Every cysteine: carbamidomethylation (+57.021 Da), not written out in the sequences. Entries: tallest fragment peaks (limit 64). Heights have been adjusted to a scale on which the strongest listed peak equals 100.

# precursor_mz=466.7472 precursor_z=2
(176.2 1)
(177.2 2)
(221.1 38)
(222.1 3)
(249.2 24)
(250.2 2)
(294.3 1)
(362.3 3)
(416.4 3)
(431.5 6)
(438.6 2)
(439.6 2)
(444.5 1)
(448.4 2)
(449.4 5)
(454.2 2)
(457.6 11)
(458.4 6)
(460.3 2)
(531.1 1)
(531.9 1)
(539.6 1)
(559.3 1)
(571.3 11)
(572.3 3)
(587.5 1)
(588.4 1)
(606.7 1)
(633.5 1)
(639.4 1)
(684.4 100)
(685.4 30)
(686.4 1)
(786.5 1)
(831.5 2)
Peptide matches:
1. TFLNYFK, 99%
Modifications: none
Theoretical neutral mass: 931.4804 Da
Error: -0.5 ppm
Matched intensity: 82%
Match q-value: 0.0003
Order not shown by the fragments: N4-Y5, F6-K7
Assigned peaks: 221.1: a2; 249.2: b2; 362.3: b3; 416.4: y6(2+); 457.6: precursor-18(2+); 571.3: y4; 572.3: y4 iso1; 639.4: b5; 684.4: y5; 685.4: y5 iso1; 831.5: y6

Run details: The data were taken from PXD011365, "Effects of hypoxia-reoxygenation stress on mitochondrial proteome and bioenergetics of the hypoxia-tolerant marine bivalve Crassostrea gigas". Derived from Magallana gigas. Sample details: material: gill mitochondria; extract: phosphoprotein-enriched mitochondrial proteins. Digestion enzyme: trypsin. Fragments were measured at unit resolution, so match them within 0.5 m/z.